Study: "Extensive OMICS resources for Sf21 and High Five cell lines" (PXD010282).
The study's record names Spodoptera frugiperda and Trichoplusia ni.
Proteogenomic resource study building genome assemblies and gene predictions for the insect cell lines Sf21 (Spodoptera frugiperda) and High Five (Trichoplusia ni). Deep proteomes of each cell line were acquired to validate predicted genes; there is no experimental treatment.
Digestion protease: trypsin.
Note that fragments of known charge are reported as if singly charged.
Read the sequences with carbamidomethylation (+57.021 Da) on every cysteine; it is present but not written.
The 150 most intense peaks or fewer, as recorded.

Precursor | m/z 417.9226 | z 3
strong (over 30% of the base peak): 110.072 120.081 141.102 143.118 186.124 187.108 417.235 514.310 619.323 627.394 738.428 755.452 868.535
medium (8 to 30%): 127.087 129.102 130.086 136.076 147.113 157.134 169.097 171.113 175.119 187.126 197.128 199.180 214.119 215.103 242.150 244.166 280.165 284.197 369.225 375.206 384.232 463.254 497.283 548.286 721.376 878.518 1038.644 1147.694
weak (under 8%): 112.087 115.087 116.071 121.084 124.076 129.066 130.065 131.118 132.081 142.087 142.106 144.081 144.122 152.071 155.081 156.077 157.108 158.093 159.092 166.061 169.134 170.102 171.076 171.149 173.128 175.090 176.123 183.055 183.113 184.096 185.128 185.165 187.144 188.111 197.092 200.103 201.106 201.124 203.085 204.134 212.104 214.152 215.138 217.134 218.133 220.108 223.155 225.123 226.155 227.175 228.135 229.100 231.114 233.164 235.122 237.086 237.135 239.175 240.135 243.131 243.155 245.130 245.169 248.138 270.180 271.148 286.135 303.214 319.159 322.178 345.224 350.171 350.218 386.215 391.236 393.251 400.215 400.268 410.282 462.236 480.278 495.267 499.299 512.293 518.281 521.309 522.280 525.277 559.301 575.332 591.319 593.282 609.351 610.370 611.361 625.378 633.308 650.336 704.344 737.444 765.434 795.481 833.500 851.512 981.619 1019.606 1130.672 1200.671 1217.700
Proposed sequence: NVGLIQLNRPK (confidence 99%)
Formula: C55H98N18O15 | Intensity explained: 37% | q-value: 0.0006 | Measured neutral mass: 1250.746 Da | Order taken from the database: N1-V2
Peak identities:
112.087,immonium R-NH3
129.102,y1-H2O
130.086,y1-NH3
147.113,y1
186.124,a2
187.126,a2+i
197.092,b2-NH3
214.119,b2
226.155,y2-H2O
244.166,y2
245.169,y2+i
270.180,internal VGL
284.197,internal GLI
400.268,y3
480.278,b5-NH3
497.283,y4-NH3
512.293,internal QLNR
514.310,y4
610.370,y5-NH3
627.394,y5
738.428,y6-NH3
755.452,y6
851.512,y7-NH3
868.535,y7
981.619,y8
1038.644,y9